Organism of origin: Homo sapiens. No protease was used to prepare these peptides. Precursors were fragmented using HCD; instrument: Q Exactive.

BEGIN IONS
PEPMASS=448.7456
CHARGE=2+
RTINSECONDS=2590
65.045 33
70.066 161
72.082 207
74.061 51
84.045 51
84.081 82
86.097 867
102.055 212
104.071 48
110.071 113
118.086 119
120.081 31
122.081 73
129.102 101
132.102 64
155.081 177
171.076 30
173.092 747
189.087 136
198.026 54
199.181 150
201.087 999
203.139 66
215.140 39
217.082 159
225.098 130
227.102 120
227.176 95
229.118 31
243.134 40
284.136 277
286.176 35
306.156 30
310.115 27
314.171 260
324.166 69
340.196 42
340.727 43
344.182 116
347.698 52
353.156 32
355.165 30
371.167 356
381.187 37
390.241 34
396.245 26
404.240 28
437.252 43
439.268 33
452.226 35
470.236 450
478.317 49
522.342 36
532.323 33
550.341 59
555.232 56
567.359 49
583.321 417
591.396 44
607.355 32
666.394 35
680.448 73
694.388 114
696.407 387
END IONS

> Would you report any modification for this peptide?
No reportable modification.

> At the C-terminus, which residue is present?
Alanine (A).

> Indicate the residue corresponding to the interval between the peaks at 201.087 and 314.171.
For a gap of 113.084, the match is leucine or isoleucine (L/I), with residue mass 113.084.

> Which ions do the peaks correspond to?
{"y3 +HGA": 284.136, "y4 +S": 371.167, "y5 +V": 470.236, "y6 +L": 583.321, "y7 +L": 696.407, "b2 +AE": 201.087, "b3 +L": 314.171, "y4-H2O": 353.156, "y5-H2O": 452.226, "a2": 173.092, "a3": 286.176, "internal LL-CO": 199.181, "internal EL-CO": 215.140, "internal SH": 225.098, "internal LL": 227.176, "internal EL": 243.134, "internal VSH-H2O": 306.156, "internal VSH": 324.166, "internal VSHG": 381.187, "internal LVSH": 437.252, "Imm-V": 72.082, "Imm-E-H2O": 84.045, "Imm-L/I": 86.097, "Imm-E": 102.055, "Imm-H": 110.071}

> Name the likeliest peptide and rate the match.
AELLVSHGA [firm, 99%]

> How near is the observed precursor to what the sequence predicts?
From the calculated m/z, 448.7454, an error of +0.4 ppm follows.

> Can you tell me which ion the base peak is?
That's b2 at m/z 201.087, in other words the first 2 residues (AE), charge 1+.

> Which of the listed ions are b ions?
b2 and b3.

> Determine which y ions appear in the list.
y3, y4, y5, y6 and y7.